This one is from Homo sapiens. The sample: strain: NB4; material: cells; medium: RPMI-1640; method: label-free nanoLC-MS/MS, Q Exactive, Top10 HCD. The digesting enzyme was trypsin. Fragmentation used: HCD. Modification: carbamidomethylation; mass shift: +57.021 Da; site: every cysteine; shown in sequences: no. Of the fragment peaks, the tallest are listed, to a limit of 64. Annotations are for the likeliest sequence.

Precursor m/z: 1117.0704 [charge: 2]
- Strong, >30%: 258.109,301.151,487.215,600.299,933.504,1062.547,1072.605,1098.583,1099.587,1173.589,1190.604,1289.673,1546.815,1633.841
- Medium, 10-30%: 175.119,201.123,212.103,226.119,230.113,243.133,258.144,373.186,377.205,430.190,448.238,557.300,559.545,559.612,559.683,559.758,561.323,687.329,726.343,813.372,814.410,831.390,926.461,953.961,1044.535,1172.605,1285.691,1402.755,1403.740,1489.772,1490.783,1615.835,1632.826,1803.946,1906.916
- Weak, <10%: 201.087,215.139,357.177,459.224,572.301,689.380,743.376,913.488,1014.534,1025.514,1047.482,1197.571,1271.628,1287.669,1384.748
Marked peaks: 377.205 is y3 +TEK, 448.238 is y4 +A, 561.323 is y5 +L, 689.380 is y6 +Q, 933.504 is y8 +PF, 1062.547 is y9 +E, 1190.604 is y10 +Q, 1289.673 is y11 +V, 1402.755 is y12 +L, 1546.815 is y14 +GS, 1633.841 is y15 +S, 1803.946 is y17 +GL, 230.113 is b2 +[Carbamyl]-SV, 301.151 is b3 +A, 430.190 is b4 +E, 487.215 is b5 +G, 600.299 is b6 +L, 687.329 is b7 +S, 831.390 is b9 +GS, 258.144 is y2-H2O, 1044.535 is y9-H2O, 1384.748 is y12-H2O, 1615.835 is y15-H2O, 212.103 is b2-H2O, 726.343 is b8-H2O, 813.372 is b9-H2O, 926.461 is b10-H2O, 572.301 is a6, 201.087 is AE internal, 201.123 is LS internal, 258.109 is QE internal, 357.177 is VQE internal, 373.186 is PFQ internal
Match: [Carbamyl]-SVAEGLSGSLVQEPFQLATEK
Probability correct: 99%
Calculated mass: 2232.1274 Da
Cleavages seen: 15 of 20
Species: Homo sapiens
Order not shown by the fragments: S1-V2, G8-S9, P14-F15, T19-K21